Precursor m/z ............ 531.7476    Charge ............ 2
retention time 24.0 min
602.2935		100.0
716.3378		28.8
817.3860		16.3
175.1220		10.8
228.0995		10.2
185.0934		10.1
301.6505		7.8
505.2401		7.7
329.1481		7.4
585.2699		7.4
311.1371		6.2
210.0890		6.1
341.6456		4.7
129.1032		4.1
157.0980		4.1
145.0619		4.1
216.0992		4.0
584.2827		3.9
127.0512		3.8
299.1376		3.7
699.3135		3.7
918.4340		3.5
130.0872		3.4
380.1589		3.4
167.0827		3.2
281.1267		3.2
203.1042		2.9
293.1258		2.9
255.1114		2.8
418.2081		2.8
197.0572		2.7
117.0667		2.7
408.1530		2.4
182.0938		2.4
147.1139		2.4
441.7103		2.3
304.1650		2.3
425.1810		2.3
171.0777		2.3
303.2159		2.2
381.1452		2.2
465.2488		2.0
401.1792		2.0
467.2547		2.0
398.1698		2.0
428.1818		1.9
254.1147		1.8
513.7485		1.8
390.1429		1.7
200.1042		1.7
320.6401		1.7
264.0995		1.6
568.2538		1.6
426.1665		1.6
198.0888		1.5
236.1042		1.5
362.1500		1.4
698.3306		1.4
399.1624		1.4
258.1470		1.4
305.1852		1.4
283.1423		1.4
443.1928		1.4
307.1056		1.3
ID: GSTTNPSNER (0.99)
Modifications: none
Elemental formula: C40H67N15O19
Calculated mass: 1061.4738 Da
Share of listed intensity explained: 76%
Bond coverage: 8 of 9
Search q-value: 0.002
Cleavage: one end was not made by the enzyme
Fragment ions: 175.1220 y1, 304.1650 y2, 418.2081 y3, 505.2401 y4, 602.2935 y5, 301.6505 y5^2+, 716.3378 y6, 817.3860 y7, 918.4340 y8, 145.0619 b2, 401.1792 y3-NH3, 584.2827 y5-H2O, 585.2699 y5-NH3, 698.3306 y6-H2O, 699.3135 y6-NH3, 127.0512 b2-H2O, 228.0995 b3-H2O, 329.1481 b4-H2O, 443.1928 b5-H2O, 117.0667 a2, 157.0980 int(PS-CO), 167.0827 int(PS-H2O), 185.0934 int(PS), 198.0888 int(TN-H2O), 203.1042 int(TT), 216.0992 int(TN), 281.1267 int(NPS-H2O), 299.1376 int(NPS), 428.1818 int(PSNE)

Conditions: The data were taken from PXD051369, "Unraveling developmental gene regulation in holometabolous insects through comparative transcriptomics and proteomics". Sampled organism(s): Bombyx mori. Recorded for this sample: material: whole animal; time: egg, freshly laid (white); stage: egg. Digestion was done with trypsin. The mass spectrometer used was Orbitrap Exploris 480, with HCD as the fragmentation method.